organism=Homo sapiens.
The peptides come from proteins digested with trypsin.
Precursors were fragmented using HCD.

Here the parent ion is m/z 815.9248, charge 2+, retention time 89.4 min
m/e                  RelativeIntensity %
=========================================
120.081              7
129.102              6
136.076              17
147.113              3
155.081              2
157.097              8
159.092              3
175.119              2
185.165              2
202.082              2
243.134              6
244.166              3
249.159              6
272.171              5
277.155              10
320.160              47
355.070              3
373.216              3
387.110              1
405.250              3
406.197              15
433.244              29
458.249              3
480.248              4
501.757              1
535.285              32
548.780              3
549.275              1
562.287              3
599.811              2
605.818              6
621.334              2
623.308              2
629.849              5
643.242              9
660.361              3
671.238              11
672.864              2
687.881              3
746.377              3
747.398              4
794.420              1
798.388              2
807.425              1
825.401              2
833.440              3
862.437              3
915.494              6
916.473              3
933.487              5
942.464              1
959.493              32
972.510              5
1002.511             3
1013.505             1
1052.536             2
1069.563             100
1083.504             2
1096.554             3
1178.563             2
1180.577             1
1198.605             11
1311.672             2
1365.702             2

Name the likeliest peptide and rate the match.
1. (carb)-IYLEPGPASSSLTPR, probability 99%

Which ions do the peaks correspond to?
y11: 1069.563
b2: 320.160
y11^2: 535.285
b3: 433.244
Imm-Y: 136.076
internal YLE: 406.197
y12: 1198.605
internal YL: 277.155
b1: 157.097
internal LE: 243.134
a1: 129.102
internal YL-CO: 249.159
y9: 915.494
y2: 272.171
y10: 972.510
y7: 747.398
y9^2: 458.249
a3: 405.250
y3: 373.216
b4: 562.287
y6: 660.361
y1: 175.119
internal PG: 155.081
y12^2: 599.811
y11-NH3: 1052.536